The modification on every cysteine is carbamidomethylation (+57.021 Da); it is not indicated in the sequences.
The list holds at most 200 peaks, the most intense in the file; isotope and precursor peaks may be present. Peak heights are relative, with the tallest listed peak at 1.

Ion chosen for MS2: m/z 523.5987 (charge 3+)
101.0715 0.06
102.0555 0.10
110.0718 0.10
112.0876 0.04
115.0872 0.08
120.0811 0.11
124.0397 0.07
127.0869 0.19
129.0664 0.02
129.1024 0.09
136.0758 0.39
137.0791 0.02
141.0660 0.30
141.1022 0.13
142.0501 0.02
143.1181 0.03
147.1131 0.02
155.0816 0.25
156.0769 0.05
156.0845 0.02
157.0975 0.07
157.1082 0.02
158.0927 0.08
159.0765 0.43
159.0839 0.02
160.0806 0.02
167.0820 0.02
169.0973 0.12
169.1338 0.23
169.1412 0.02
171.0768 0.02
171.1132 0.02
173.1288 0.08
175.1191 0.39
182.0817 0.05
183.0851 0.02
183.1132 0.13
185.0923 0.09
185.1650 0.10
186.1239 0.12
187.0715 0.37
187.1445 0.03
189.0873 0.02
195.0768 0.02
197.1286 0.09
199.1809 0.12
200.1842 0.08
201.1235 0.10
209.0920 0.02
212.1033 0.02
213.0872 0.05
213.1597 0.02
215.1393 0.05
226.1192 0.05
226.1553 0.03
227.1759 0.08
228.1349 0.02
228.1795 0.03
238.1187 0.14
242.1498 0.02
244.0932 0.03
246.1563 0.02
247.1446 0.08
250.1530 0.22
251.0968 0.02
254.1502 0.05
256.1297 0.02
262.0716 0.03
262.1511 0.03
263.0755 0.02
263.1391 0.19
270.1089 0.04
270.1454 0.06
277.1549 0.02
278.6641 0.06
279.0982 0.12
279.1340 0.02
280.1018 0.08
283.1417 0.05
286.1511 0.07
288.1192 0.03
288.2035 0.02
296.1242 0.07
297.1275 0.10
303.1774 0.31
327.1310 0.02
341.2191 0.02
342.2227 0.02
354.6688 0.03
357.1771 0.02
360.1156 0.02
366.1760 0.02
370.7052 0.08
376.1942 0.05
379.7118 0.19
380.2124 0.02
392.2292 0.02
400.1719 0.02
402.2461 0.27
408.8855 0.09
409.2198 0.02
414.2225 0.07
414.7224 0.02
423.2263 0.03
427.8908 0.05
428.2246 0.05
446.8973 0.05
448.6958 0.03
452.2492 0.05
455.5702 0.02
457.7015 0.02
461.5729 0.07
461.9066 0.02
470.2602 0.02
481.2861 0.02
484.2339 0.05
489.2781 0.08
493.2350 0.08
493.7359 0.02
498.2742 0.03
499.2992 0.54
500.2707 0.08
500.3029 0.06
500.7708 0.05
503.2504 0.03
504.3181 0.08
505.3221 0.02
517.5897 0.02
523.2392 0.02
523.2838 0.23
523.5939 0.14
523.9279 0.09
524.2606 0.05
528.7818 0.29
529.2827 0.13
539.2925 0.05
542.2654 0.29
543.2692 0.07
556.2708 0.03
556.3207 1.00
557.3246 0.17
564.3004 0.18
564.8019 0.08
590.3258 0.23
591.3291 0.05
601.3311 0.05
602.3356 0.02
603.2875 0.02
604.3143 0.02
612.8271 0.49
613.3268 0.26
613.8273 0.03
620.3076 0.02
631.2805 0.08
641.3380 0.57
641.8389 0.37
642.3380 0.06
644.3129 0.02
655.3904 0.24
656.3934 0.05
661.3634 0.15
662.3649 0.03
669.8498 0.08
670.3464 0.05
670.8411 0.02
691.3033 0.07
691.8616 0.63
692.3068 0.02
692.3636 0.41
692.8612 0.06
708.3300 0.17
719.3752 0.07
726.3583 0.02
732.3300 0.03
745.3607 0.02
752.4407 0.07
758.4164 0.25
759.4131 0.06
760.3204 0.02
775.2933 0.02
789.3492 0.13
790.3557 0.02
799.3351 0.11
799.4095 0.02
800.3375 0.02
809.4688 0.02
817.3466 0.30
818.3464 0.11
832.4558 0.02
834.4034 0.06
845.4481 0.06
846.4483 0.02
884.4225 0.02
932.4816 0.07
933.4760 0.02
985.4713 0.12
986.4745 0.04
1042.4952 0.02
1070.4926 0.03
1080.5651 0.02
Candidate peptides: unknown

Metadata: Material from Homo sapiens was analysed. Recorded for this sample: material: brain microvessels; extract: tryptic peptides (FASP). The proteins had been digested by trypsin. Instrument = Q Exactive HF; fragmentation = HCD.